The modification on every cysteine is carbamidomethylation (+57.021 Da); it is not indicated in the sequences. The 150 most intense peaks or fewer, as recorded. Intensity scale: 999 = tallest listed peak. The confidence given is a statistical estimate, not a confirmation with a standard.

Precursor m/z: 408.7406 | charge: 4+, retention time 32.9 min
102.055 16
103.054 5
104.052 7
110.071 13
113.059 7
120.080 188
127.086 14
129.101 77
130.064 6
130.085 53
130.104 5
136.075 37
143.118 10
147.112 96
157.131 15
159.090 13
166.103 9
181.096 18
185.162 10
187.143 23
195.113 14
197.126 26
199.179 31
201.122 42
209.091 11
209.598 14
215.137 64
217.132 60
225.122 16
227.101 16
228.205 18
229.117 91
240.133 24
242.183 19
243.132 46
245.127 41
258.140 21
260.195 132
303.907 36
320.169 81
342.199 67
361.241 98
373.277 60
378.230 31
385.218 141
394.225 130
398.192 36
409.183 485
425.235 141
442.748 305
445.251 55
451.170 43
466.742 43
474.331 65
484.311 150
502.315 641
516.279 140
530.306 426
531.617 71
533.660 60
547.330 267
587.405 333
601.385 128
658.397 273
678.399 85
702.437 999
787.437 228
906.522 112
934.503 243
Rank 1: RYPIKEPFVELLK
Est. probability: 99%
Other contenders: none close
PTMs: none
Chemical formula: C79H126N18O19
Calculated mass: 1630.9447 Da
Matched intensity: 53%
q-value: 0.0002
Protein match: Peptidase M16C associated domain-containing protein (PPAR00522_LOCUS9096, A0A7S0UVG3)
Residues: 196-208
Fragment ions: y(1) +K = 147.112, y(2) +L = 260.195, y(3) +L = 373.277, y(3)++ = 187.143, y(4) +E = 502.315, y(5) +V = 601.385, b(2) +RY = 320.169, b(4) +PI = 530.306, b(5) +K = 658.397, b(6) +E = 787.437, b(6)++ = 394.225, b(7)++ +P = 442.748, b(8)++ +F = 516.279, y(1)-H2O = 129.101, y(1)-NH3 = 130.085, y(2)-H2O = 242.183, y(4)-H2O = 484.311, b(6)-H2O++ = 385.218, int(VE-CO) = 201.122, int(EP-H2O) = 209.091, int(EL-CO) = 215.137, int(PF-CO) = 217.132, int(EL-H2O) = 225.122, int(EP) = 227.101, int(VE) = 229.117, int(KE-H2O) = 240.133, int(EL) = 243.132, int(PF) = 245.127, int(KE) = 258.140, int(VEL) = 342.199, immonium E = 102.055, immonium F = 120.080, immonium Y = 136.075, y(1)-H2O M+1 = 130.104

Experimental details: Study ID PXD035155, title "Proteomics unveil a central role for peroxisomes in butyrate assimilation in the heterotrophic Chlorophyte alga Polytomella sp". Source organism: Polytomella sp. SAG 198.80. Experimental condition: strain: SAG 198.80; material: cells; medium: HAP medium with acetate (1 gC/L); time: exponential growth phase. The proteins were cleaved with trypsin. The mass spectrometer was Q Exactive HF.